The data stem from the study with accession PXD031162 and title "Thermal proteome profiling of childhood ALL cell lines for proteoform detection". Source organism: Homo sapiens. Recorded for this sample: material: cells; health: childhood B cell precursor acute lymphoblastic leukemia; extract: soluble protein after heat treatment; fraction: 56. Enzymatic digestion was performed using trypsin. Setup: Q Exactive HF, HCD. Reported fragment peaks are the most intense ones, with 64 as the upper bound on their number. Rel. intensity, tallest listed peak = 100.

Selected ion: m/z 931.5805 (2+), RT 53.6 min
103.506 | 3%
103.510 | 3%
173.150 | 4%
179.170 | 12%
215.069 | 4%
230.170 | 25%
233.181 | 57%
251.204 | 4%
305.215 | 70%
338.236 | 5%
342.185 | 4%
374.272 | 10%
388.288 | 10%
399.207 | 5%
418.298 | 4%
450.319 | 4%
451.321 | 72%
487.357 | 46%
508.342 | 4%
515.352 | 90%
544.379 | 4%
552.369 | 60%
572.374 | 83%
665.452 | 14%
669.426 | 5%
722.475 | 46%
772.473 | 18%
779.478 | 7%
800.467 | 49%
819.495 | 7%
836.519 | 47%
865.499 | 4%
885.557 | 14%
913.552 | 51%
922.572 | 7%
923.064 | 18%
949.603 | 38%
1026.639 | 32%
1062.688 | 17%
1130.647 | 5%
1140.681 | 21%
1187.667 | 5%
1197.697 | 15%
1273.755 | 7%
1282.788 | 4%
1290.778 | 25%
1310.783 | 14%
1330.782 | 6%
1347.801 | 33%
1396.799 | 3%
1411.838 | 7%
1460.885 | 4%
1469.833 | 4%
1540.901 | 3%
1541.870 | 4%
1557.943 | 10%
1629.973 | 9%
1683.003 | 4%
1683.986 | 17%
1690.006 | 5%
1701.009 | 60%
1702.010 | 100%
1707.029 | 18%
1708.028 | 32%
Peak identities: 451.321 y1 +K(+304.21) | 552.369 y2 +T | 665.452 y3 +L | 722.475 y4 +G | 836.519 y5 +N | 949.603 y6 +L | 1062.688 y7 +L | 1290.778 y9 +PM | 1347.801 y10 +G | 1460.885 y11 +L | 515.352 b2 +(+304.21)-PL | 572.374 b3 +G | 669.426 b4 +P | 800.467 b5 +M | 913.552 b6 +L | 1026.639 b7 +L | 1140.681 b8 +N | 1197.697 b9 +G | 1310.783 b10 +L | 1411.838 b11 +T | 819.495 y5-NH3 | 1273.755 y9-NH3 | 1330.782 y10-NH3 | 374.272 a1 | 487.357 a2 | 544.379 a3 | 772.473 a5 | 885.557 a6 | 1282.788 a10 | 922.572 p-H2O^2 | 923.064 p-NH3^2 | 342.185 int PML | 399.207 int LGPM | 305.215 whole tag
Best hit: (+304.21)-PLGPMLLNGLTK(+304.21) (confident, 99%)
PTMs: a TMTpro tag on the N-terminus and a TMTpro tag on K12; Elemental formula: C73[13C]14H150N16[15N]4O21S; Calculated mass: 1861.1356 Da; Precursor mass error: +5.8 ppm; Explained intensity: 69%; Cleavages seen: 11 of 11; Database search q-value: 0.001; From protein: Proteasome adapter and scaffold protein ECM29 (ECPAS, Q5VYK3); Residues: 393-404; Organism: Homo sapiens; Order not shown by the fragments: none